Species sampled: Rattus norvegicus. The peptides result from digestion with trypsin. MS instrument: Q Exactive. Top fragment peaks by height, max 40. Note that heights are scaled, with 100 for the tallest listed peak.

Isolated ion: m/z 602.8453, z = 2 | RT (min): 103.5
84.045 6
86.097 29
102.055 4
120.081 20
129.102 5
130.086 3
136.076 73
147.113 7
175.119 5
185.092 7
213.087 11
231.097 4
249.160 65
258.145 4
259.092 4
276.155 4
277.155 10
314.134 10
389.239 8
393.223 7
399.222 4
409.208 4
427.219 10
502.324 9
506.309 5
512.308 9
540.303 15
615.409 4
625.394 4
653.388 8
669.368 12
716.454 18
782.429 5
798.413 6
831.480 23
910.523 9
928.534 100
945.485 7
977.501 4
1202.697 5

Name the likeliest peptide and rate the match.
YLPDTLLLEK (near certain, 99%)

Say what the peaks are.
y1 = 147.113, y2 = 276.155, y3 = 389.239, y4 = 502.324, y5 = 615.409, y6 = 716.454, y7 = 831.480, y8 = 928.534, b2 = 277.155, y1-H2O = 129.102, y1-NH3 = 130.086, y2-H2O = 258.145, y8-H2O = 910.523, y9-H2O^2+ = 512.308, a2 = 249.160, int. PD-CO = 185.092, int. PD = 213.087, int. PDT = 314.134, int. LPDT = 427.219, int. PDTLL = 540.303, int. PDTLLL = 653.388, imm(E-H2O) = 84.045, imm(L/I) = 86.097, imm(E) = 102.055, imm(Y) = 136.076
Probably co-isolated: EEFEYIAFR, 2+, precursor 602.29. Ions: y1 = 175.119, b2 = 259.092, y3 = 393.223, y4 = 506.309, y5 = 669.368, y6 = 798.413, y7 = 945.485